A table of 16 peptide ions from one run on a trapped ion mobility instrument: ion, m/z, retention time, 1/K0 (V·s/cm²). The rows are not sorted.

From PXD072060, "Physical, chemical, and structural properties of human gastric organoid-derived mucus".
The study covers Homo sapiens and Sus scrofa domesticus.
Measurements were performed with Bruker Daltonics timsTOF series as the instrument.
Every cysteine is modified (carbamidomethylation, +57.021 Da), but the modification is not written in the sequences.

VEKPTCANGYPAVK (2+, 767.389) RT 18.3 min; 1/K0 = 0.967
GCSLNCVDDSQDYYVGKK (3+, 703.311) RT 32.6 min; 1/K0 = 0.875
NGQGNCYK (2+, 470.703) RT 1.8 min; 1/K0 = 0.774
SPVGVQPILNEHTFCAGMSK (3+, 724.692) RT 48.1 min; 1/K0 = 0.865
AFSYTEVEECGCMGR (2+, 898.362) RT 36.2 min; 1/K0 = 1.041
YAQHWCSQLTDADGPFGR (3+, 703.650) RT 45.5 min; 1/K0 = 0.808
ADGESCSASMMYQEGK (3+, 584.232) RT 19.7 min; 1/K0 = 0.800
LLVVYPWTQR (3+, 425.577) RT 50.5 min; 1/K0 = 0.724
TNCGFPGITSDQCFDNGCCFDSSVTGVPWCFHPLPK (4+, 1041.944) RT 64.3 min; 1/K0 = 0.918
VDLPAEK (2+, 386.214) RT 14.6 min; 1/K0 = 0.706
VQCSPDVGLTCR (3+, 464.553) RT 21.3 min; 1/K0 = 0.744
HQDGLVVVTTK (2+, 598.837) RT 19.4 min; 1/K0 = 0.865
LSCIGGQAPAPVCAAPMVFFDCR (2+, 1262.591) RT 59.1 min; 1/K0 = 1.263
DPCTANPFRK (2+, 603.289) RT 17.8 min; 1/K0 = 0.865
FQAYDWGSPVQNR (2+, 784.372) RT 37.8 min; 1/K0 = 0.975
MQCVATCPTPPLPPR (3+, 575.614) RT 34.8 min; 1/K0 = 0.820